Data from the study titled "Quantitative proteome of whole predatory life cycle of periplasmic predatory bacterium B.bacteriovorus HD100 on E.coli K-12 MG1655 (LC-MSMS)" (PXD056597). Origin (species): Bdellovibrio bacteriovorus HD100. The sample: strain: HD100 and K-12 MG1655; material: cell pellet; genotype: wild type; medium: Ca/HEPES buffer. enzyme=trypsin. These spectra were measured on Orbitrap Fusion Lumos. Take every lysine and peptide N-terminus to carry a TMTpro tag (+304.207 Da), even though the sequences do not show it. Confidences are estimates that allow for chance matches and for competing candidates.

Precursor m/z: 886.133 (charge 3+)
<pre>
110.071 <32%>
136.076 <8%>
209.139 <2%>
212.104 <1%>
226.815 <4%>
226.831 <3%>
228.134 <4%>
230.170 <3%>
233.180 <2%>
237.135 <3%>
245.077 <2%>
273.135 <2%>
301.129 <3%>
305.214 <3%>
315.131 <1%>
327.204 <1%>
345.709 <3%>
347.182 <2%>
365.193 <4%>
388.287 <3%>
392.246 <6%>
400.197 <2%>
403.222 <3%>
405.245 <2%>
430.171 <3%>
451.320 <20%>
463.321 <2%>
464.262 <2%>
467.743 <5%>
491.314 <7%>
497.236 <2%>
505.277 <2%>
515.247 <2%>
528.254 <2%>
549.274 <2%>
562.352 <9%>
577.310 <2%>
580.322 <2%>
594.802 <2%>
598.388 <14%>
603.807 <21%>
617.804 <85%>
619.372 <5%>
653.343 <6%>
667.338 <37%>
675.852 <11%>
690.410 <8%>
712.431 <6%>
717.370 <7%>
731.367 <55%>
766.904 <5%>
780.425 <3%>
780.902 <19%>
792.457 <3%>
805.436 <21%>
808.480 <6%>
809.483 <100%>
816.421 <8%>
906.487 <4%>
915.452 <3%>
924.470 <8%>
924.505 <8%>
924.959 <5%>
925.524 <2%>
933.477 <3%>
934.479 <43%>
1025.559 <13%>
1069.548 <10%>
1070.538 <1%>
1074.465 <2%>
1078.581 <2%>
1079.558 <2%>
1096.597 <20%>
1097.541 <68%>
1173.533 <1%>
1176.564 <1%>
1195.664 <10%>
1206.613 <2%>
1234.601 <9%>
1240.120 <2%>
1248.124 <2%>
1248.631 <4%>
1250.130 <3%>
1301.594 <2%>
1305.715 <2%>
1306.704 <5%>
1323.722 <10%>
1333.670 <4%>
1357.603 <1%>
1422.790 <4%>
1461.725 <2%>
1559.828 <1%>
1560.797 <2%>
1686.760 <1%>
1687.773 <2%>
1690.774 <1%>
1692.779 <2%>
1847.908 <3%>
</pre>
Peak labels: 451.320: y1 +K | 598.388: y2 +F | 712.431: y3 +N | 809.483: y4 +P | 405.245: y4^2 | 924.505: y5 +D | 1025.559: y6 +T | 1096.597: y7 +A | 1195.664: y8 +V | 1323.722: y9 +Q | 1422.790: y10 +V | 780.425: y11^2 +H | 392.246: b1 +S | 491.314: b2 +V | 562.352: b3 +A | 619.372: b4 +G | 690.410: b5 +A | 805.436: b6 +D | 934.479: b7 +E | 1097.541: b8 +Y | 1234.601: b9 +H | 617.804: b9^2 | 1333.670: b10 +V | 667.338: b10^2 | 1461.725: b11 +Q | 731.367: b11^2 | 1560.797: b12 +V | 780.902: b12^2 | 816.421: b13^2 +A | 1847.908: b15 +TD | 792.457: y4-17 | 1078.581: y7-18 | 1079.558: y7-17 | 1305.715: y9-18 | 1306.704: y9-17 | 915.452: b15-18^2 | 463.321: a2 | 906.487: a7 | 1069.548: a8 | 1206.613: a9 | 209.139: internal HV-28 | 212.104: internal PN | 228.134: internal VQ | 237.135: internal HV | 245.077: internal DE | 273.135: internal YH-28 | 301.129: internal YH | 315.131: internal AGAD | 327.204: internal VQV | 365.193: internal HVQ | 400.197: internal YHV | 430.171: internal EYH | 464.262: internal HVQV | 528.254: internal YHVQ | 110.071: Imm-H | 136.076: Imm-Y | 305.214: intact tag
Candidate sequences:
  SVAGADEYHVQVATDPNFK [almost certain, 99%]
PTMs: only the fixed ones; Elemental formula: C106[13C]14H184N26[15N]4O37; Monoisotopic mass: 2655.3790 Da; Intensity explained: 84%; Residues whose order the peaks leave open: none